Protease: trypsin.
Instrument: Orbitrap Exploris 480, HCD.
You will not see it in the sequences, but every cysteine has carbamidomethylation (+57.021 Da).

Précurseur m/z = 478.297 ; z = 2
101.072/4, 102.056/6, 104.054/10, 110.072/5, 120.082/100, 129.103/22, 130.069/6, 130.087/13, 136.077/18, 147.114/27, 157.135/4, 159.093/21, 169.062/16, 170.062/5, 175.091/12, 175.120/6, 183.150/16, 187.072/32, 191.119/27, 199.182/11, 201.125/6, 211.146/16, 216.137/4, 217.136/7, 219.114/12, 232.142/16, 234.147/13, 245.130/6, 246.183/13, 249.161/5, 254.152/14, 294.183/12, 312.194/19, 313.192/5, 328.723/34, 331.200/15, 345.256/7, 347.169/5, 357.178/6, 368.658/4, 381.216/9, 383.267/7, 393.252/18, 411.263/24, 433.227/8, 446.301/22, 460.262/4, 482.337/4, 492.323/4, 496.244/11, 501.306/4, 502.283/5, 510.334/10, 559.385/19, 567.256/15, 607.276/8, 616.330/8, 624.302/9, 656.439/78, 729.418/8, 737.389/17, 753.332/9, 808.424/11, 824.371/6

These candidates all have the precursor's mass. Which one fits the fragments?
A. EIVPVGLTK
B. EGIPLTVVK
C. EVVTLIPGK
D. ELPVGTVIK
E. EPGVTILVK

B, which is EGIPLTVVK.

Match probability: 99%
Identified fragments: 102.06 is a1; 129.10 is y1-H2O; 130.09 is y1-NH3; 147.11 is y1; 169.06 is b2-H2O; 187.07 is b2; 246.18 is y2; 294.18 is internal PLT-H2O; 312.19 is internal PLT; 328.72 is y6²⁺; 345.26 is y3; 411.26 is internal PLTV; 446.30 is y4; 510.33 is internal PLTVV; 559.39 is y5; 656.44 is y6